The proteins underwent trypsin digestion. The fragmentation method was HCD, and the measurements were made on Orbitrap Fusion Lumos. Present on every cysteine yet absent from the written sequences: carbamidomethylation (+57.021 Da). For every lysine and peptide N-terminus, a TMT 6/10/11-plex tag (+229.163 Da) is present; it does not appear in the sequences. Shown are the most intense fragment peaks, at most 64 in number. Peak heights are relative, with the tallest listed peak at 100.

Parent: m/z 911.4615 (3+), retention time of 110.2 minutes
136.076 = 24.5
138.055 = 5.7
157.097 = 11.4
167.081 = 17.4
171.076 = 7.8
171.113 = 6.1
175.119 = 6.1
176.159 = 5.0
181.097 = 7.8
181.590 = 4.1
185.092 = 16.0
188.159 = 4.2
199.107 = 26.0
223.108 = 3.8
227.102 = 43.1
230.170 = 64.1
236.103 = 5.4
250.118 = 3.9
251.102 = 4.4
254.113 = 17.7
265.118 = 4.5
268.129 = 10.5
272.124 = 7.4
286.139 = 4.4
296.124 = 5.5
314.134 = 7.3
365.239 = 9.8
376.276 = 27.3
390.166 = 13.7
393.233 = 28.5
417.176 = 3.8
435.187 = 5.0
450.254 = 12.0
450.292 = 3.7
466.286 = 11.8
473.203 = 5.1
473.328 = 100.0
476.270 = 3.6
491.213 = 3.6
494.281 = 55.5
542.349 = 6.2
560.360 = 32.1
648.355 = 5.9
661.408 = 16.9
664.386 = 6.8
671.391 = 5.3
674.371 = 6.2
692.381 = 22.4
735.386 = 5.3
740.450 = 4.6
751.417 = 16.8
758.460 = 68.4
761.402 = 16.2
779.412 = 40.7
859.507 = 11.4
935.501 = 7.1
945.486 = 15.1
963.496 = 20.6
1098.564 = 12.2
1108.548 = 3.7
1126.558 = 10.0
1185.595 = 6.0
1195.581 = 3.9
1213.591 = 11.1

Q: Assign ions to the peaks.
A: 376.28 = y1 +K; 473.33 = y2 +P; 560.36 = y3 +S; 661.41 = y4 +T; 758.46 = y5 +P; 859.51 = y6 +T; 393.23 = b1 +Y; 494.28 = b2 +T; 692.38 = b4 +PT; 779.41 = b5 +S; 963.50 = b7 +PS; 1126.56 = b8 +Y; 1213.59 = b9 +S; 542.35 = y3-H2O; 740.45 = y5-H2O; 476.27 = b2-H2O; 674.37 = b4-H2O; 761.40 = b5-H2O; 945.49 = b7-H2O; 1108.55 = b8-H2O; 1195.58 = b9-H2O; 365.24 = a1; 466.29 = a2; 664.39 = a4; 751.42 = a5; 935.50 = a7; 1098.56 = a8; 1185.60 = a9; 157.10 = SP-CO internal; 167.08 = SP-H2O internal; 171.11 = TP-CO internal; 181.10 = TP-H2O internal; 185.09 = SP internal; 199.11 = TP internal; 223.11 = SY-CO internal; 227.10 = PE internal; 251.10 = SY internal; 254.11 = SPS-H2O internal; 265.12 = YT internal; 268.13 = PTS-H2O internal; 272.12 = SPS internal; 286.14 = PTS internal; 296.12 = SPE-H2O internal; 314.13 = SPE internal; 390.17 = PEY internal; 435.19 = SPSY internal; 491.21 = PEYT internal; 136.08 = Imm-Y; 230.17 = cleaved tag

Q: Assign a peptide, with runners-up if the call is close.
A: YTPTSPSYSPSSPEYTPTSPK
Match probability: 99%
Other candidates: none

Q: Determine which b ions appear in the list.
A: b1, b2, b4, b5, b7, b8 and b9.

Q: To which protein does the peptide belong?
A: DNA-directed RNA polymerase subunit (A0A7M4DUC2), residues 1853 to 1873; number of other genes with the same peptide: 9.

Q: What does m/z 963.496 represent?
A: The signal at m/z 963.496 is annotated b7: the first 7 residues (YTPTSPS), charge 1+.

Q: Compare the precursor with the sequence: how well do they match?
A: Calc. m/z 911.4618, error -0.3 ppm.